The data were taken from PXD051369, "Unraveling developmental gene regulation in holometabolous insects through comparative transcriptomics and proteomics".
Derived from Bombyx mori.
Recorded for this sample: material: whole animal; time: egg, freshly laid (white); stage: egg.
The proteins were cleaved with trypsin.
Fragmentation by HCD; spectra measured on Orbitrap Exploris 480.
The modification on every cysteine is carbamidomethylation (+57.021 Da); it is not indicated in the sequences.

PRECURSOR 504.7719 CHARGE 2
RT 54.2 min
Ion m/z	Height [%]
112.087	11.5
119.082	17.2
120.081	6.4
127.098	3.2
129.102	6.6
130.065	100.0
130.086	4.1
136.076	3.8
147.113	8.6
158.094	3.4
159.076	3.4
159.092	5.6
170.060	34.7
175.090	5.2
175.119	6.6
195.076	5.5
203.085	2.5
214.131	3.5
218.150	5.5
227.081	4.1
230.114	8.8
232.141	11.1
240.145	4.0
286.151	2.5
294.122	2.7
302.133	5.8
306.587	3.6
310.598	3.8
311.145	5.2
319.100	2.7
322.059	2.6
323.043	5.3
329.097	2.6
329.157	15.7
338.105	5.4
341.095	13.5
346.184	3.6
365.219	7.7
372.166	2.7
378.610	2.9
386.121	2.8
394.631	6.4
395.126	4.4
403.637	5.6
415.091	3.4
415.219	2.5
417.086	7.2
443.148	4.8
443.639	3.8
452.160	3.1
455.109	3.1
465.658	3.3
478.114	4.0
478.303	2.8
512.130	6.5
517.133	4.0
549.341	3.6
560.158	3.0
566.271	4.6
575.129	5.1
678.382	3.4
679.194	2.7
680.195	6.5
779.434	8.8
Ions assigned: 120.08 -> imm. F | 129.10 -> y1-H2O | 130.09 -> y1-NH3 | 147.11 -> y1 | 218.15 -> y2 | 230.11 -> b2 | 365.22 -> y3 | 478.30 -> y4 | 549.34 -> y5 | 678.38 -> y6 | 779.43 -> y7
Possible sequences:
  TQTEALFAK	90%
PTMs: none
Intensity explained: 14%
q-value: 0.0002
Source protein: GDP-L-fucose synthase (A0A8R2QY22)
Residues: 54-62
Species: Bombyx mori
Precursor neutral mass: 1007.529 Da